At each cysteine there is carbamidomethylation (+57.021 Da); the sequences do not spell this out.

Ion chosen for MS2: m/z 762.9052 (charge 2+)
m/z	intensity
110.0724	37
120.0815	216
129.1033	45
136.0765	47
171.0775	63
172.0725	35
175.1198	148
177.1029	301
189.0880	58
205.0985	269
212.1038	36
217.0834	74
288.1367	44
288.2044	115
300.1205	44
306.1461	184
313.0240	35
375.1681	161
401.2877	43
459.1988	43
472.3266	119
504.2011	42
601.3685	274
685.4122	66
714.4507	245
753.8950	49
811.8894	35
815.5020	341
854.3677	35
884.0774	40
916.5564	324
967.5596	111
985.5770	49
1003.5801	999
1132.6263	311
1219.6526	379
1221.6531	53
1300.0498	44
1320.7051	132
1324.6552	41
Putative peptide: GFTSESTTLEALLR
Reliability: very high, 99%
Elemental formula: C66H109N17O24 | Calculated mass: 1523.7831 Da | Explained intensity: 86% | Bond coverage: 12 of 13 | Protein's organism: Homo sapiens | Precursor neutral mass: 1523.796 Da
Ion assignments: 175.1198 y1; 288.2044 y2; 401.2877 y3; 472.3266 y4; 601.3685 y5; 714.4507 y6; 815.5020 y7; 916.5564 y8; 1003.5801 y9; 1132.6263 y10; 1219.6526 y11; 1320.7051 y12; 205.0985 b2; 306.1461 b3; 985.5770 y9-H2O; 288.1367 b3-H2O; 375.1681 b4-H2O; 177.1029 a2; 753.8950 parent-H2O²⁺; 171.0775 internal TS-H2O; 189.0880 internal TS; 217.0834 internal SE; 120.0815 Imm-F

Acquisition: The sample is from Homo sapiens. Method used for fragmentation: HCD.